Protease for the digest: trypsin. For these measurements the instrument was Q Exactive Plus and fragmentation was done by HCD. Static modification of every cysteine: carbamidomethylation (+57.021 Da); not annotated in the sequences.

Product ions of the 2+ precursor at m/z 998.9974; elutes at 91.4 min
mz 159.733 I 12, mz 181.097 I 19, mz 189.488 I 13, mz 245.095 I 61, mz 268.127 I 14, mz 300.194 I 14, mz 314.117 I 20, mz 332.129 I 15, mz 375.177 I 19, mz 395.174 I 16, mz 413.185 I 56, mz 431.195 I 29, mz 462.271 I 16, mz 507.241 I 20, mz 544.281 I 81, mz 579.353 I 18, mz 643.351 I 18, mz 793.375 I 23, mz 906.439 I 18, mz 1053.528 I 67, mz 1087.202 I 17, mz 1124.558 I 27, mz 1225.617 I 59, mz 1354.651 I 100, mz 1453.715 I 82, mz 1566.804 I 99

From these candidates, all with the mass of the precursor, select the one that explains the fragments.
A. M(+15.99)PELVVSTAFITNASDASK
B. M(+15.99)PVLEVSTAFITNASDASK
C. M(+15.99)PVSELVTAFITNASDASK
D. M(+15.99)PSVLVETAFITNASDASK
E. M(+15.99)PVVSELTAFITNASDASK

The answer is D, M(+15.99)PSVLVETAFITNASDASK. The counts of b and y ions that match are 7 for A, 7 for B, 9 for C, 14 for D and 7 for E.

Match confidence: firm
Peak annotations: 507.241 = y5+; 793.375 = y8+; 906.439 = y9+; 1053.528 = y10+; 1124.558 = y11+; 1225.617 = y12+; 1354.651 = y13+; 1453.715 = y14+; 1566.804 = y15+; 245.095 = b2+; 332.129 = b3+; 431.195 = b4+; 544.281 = b5+; 643.351 = b6+; 181.097 = b2-CH4SO+; 314.117 = b3-H2O+; 413.185 = b4-H2O+; 579.353 = b6-CH4SO+; 300.194 = SVL internal